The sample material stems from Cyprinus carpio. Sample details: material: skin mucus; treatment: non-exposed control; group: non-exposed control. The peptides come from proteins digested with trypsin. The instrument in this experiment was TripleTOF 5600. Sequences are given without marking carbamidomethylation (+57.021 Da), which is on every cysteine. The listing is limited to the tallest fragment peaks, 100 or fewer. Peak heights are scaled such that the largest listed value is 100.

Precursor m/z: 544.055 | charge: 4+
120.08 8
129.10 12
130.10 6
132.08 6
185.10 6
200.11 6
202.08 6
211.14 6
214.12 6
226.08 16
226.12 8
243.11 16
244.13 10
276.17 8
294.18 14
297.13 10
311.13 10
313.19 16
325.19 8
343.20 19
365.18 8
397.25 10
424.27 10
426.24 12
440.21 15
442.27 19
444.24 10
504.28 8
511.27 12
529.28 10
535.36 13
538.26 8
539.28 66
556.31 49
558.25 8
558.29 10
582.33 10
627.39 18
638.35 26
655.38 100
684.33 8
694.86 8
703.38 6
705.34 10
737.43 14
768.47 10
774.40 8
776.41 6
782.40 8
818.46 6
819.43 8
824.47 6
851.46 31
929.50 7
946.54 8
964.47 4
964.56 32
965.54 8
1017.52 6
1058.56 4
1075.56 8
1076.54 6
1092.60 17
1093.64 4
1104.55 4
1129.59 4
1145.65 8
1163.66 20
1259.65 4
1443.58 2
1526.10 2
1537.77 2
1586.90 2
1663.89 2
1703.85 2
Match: KDVVNVLNQAQLNSDKLFK
How sure: 99%
Lower-ranked matches: none found
Mods: none | Cleavages seen: 13 of 18 | Protein: Serotransferrin (B3GPN3) | Protein positions: 594-612 | Protein's organism: Cyprinus carpio | Measured neutral mass: 2172.191 Da
Fragment assignments:
m/z 120.08: imm(F)
m/z 129.10: y1-H2O
m/z 202.08: internal NS
m/z 214.12: internal VN
m/z 226.12: b2-H2O
m/z 244.13: b2
m/z 294.18: y2
m/z 313.19: internal VVN
m/z 325.19: b3-H2O
m/z 343.20: b3
m/z 426.24: y7++
m/z 442.27: b4
m/z 444.24: internal SDKL
m/z 535.36: y4
m/z 539.28: b5-NH3
m/z 556.31: b5
m/z 582.33: y10++
m/z 627.39: a6
m/z 638.35: b6-NH3
m/z 655.38: b6
m/z 694.86: y12-NH3++
m/z 703.38: y12++
m/z 737.43: y6
m/z 768.47: b7
m/z 851.46: y7
m/z 946.54: y8-H2O
m/z 964.56: y8
m/z 965.54: y17++
m/z 1075.56: y9-NH3
m/z 1092.60: y9
m/z 1145.65: y10-H2O
m/z 1163.66: y10